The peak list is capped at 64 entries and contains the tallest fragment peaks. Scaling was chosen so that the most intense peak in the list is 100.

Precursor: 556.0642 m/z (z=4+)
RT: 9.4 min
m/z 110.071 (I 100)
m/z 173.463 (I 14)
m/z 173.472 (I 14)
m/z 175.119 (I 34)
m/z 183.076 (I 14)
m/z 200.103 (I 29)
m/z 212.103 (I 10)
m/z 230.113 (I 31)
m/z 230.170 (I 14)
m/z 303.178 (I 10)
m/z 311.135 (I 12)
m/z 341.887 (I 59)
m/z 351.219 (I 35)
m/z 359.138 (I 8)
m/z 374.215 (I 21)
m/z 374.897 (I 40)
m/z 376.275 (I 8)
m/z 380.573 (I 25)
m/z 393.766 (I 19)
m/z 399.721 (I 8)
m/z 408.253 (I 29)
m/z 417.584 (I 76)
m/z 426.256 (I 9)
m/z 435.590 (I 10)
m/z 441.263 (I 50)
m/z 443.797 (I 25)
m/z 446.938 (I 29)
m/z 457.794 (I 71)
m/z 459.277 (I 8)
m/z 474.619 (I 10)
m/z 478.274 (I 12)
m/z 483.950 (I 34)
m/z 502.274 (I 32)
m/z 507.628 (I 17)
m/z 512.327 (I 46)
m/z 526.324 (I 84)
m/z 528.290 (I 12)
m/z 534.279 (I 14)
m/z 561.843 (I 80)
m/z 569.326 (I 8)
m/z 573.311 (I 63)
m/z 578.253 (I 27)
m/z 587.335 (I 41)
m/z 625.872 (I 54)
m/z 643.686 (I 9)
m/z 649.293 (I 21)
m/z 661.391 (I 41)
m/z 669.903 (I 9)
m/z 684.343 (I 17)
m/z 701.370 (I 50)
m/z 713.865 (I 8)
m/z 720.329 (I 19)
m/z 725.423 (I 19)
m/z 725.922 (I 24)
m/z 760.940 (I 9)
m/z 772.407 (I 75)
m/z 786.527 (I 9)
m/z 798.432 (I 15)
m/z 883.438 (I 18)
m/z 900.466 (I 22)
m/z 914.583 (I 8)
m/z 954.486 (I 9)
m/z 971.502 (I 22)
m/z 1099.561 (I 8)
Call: [TMT6plex]-K[TMT6plex]AQQHAQAQAQAQAQR (near certain, 99%)
Mods: a TMT 6/10/11-plex tag on the N-terminus and a TMT 6/10/11-plex tag on K1
Theoretical neutral mass: 2220.2241 Da
Matched intensity: 67%
Bond coverage: 13 of 15
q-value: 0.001
Protein's organism: Chaetomium thermophilum
Interpreted peaks:
m/z 110.071 (I 100) "imm(H)"
m/z 173.463 (I 14) "?"
m/z 173.472 (I 14) "?"
m/z 175.119 (I 34) "y1"
m/z 183.076 (I 14) "?"
m/z 200.103 (I 29) "int(AQ)"
m/z 212.103 (I 10) "?"
m/z 230.113 (I 31) "?"
m/z 230.170 (I 14) "tag ion"
m/z 303.178 (I 10) "y2"
m/z 311.135 (I 12) "?"
m/z 341.887 (I 59) "?"
m/z 351.219 (I 35) "b5^3"
m/z 359.138 (I 8) "?"
m/z 374.215 (I 21) "y3"
m/z 374.897 (I 40) "b6^3"
m/z 376.275 (I 8) "?"
m/z 380.573 (I 25) "?"
m/z 393.766 (I 19) "b3^2"
m/z 399.721 (I 8) "?"
m/z 408.253 (I 29) "?"
m/z 417.584 (I 76) "b7^3"
m/z 426.256 (I 9) "?"
m/z 435.590 (I 10) "?"
m/z 441.263 (I 50) "b8^3"
m/z 443.797 (I 25) "?"
m/z 446.938 (I 29) "?"
m/z 457.794 (I 71) "b4^2"
m/z 459.277 (I 8) "?"
m/z 474.619 (I 10) "?"
m/z 478.274 (I 12) "?"
m/z 483.950 (I 34) "b9^3"
m/z 502.274 (I 32) "y4"
m/z 507.628 (I 17) "b10^3"
m/z 512.327 (I 46) "?"
m/z 526.324 (I 84) "b5^2"
m/z 528.290 (I 12) "?"
m/z 534.279 (I 14) "?"
m/z 561.843 (I 80) "b6^2"
m/z 569.326 (I 8) "?"
m/z 573.311 (I 63) "y5"
m/z 578.253 (I 27) "?"
m/z 587.335 (I 41) "?"
m/z 625.872 (I 54) "b7^2"
m/z 643.686 (I 9) "?"
m/z 649.293 (I 21) "?"
m/z 661.391 (I 41) "b8^2"
m/z 669.903 (I 9) "?"
m/z 684.343 (I 17) "y6-NH3"
m/z 701.370 (I 50) "y6"
m/z 713.865 (I 8) "?"
m/z 720.329 (I 19) "?"
m/z 725.423 (I 19) "b9^2"
m/z 725.922 (I 24) "b9^2 13C"
m/z 760.940 (I 9) "b10^2"
m/z 772.407 (I 75) "y7"
m/z 786.527 (I 9) "b3"
m/z 798.432 (I 15) "?"
m/z 883.438 (I 18) "y8-NH3"
m/z 900.466 (I 22) "y8"
m/z 914.583 (I 8) "b4"
m/z 954.486 (I 9) "?"
m/z 971.502 (I 22) "y9"
m/z 1099.561 (I 8) "y10"

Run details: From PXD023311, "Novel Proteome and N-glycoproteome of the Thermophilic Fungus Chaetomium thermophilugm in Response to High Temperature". The sample is from Thermochaetoides thermophila. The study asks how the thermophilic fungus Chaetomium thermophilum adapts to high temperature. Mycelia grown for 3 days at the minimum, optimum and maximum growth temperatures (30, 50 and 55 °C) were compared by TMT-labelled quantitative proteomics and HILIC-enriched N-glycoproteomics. Conditions of this sample: strain: CGMCC 3.17990; material: mycelium; medium: CCM medium; time: 3 days growth; temperature: 30, 50 and 55 °C mixed in one TMT set; fraction: 2. Protease: trypsin. How were the spectra acquired? On Q Exactive Plus, using HCD.